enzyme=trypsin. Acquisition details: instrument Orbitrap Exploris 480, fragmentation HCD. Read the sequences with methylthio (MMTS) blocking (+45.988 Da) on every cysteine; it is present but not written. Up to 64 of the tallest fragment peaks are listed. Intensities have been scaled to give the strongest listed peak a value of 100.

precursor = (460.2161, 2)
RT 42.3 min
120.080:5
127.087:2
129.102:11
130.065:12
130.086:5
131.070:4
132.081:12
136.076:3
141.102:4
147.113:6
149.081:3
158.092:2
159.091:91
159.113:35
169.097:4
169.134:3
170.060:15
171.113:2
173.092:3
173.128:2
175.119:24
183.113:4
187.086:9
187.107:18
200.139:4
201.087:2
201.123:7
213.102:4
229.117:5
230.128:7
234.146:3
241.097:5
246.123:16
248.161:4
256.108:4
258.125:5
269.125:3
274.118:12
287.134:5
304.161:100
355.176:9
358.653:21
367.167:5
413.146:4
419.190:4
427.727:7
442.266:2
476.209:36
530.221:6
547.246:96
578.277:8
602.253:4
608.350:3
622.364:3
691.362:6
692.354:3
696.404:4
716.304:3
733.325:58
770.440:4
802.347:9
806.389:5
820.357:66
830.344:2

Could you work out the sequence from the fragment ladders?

Precursor neutral mass is 918.418 Da (m/z 460.2161, charge state 2+).

With water plus a proton (19.018) as the starting point, the y ladder from the C-terminus reads:
y1 175.119: +156.101 = R
y2 304.161: +129.042 = E
y3 419.190: +115.029 = D
y4 476.209: +57.019 = G
y5 547.246: +71.037 = A
y6 733.325: +186.079 = W
y7 820.357: +87.032 = S
Between the last y ion and the whole peptide (MH+): 99.07 = V

It matches VSWAGDER, which is 918.420 Da by calculation.

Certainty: 0.99
Ion assignments: 158.09 -> y1-NH3 | 159.09 -> immonium W | 159.11 -> a2 | 169.10 -> b2-H2O | 175.12 -> y1 | 187.11 -> b2 | 230.13 -> internal WA-CO | 246.12 -> internal SW-CO | 256.11 -> internal SW-H2O | 258.13 -> internal WA | 274.12 -> internal SW | 287.13 -> y2-NH3 | 304.16 -> y2 | 355.18 -> b3-H2O | 358.65 -> y6-NH3²⁺ | 367.17 -> y6²⁺ | 419.19 -> y3 | 476.21 -> y4 | 530.22 -> y5-NH3 | 547.25 -> y5 | 716.30 -> y6-NH3 | 733.33 -> y6 | 802.35 -> y7-H2O | 820.36 -> y7